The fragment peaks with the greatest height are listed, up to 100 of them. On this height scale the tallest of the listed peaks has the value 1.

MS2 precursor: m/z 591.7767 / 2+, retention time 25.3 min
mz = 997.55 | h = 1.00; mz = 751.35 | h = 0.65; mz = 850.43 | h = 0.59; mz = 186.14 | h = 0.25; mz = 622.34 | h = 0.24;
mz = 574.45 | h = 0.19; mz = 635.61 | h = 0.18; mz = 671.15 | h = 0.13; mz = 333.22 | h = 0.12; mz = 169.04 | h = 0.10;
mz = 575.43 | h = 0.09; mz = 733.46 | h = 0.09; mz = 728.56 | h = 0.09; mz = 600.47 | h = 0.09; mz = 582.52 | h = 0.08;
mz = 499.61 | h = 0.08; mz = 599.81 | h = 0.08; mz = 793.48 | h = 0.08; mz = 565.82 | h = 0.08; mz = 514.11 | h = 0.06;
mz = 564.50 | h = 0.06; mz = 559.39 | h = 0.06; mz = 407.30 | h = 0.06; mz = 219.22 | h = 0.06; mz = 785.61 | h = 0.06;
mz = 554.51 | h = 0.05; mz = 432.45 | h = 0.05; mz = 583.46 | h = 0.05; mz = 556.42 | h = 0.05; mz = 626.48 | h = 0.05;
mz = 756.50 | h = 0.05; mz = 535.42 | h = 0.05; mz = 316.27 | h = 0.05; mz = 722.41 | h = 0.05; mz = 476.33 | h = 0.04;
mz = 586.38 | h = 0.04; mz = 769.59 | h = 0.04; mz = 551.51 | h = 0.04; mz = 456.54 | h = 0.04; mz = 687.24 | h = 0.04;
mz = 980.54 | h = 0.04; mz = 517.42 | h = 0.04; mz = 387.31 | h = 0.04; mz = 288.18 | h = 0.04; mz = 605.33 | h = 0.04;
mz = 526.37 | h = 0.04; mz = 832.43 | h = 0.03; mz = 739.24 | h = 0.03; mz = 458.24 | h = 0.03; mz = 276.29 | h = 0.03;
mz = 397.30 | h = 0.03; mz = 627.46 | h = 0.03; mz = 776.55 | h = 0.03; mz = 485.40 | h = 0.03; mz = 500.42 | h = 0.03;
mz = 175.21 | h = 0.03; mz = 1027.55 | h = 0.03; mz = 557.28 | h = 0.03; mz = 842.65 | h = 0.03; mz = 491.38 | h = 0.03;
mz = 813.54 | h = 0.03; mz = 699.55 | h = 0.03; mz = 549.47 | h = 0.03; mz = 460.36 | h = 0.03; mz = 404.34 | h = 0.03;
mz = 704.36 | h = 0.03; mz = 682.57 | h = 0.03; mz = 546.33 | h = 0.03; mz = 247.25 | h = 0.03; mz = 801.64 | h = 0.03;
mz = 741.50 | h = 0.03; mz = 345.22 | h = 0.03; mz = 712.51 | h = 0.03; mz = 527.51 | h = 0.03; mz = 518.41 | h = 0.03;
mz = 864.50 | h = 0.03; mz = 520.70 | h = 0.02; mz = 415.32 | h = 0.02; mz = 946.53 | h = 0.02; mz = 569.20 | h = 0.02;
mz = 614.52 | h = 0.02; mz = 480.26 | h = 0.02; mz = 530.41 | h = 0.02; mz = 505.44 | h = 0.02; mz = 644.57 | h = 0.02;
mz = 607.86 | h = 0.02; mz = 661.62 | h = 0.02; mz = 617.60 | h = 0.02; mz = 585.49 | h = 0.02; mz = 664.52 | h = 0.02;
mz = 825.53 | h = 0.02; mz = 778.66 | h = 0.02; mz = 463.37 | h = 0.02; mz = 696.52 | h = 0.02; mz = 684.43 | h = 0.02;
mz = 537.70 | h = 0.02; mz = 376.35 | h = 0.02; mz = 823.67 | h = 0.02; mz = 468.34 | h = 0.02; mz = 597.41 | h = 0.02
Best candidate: GQFVESQMEK 99%
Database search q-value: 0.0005
Precursor neutral mass: 1181.539 Da
Residues the ladder does not order: G1-Q2, S6-Q7, E9-K10
Matched peaks: b2-17 at 169.04, b2 at 186.14, y2 at 276.29, b3-17 at 316.27, b3 at 333.22, a4 at 404.34, y3 at 407.30, b4-17 at 415.32, y8^2 at 499.61, y5-17 at 605.33, y5 at 622.34, y6-18 at 733.46, y6 at 751.35, y7-18 at 832.43, y7 at 850.43, y8 at 997.55

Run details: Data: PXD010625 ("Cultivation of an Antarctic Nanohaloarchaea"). Proteins were subjected to digestion with trypsin. Tandem mass spectra were obtained on Orbitrap Fusion Lumos. Fragment masses are of low resolution, good to about 0.5 m/z.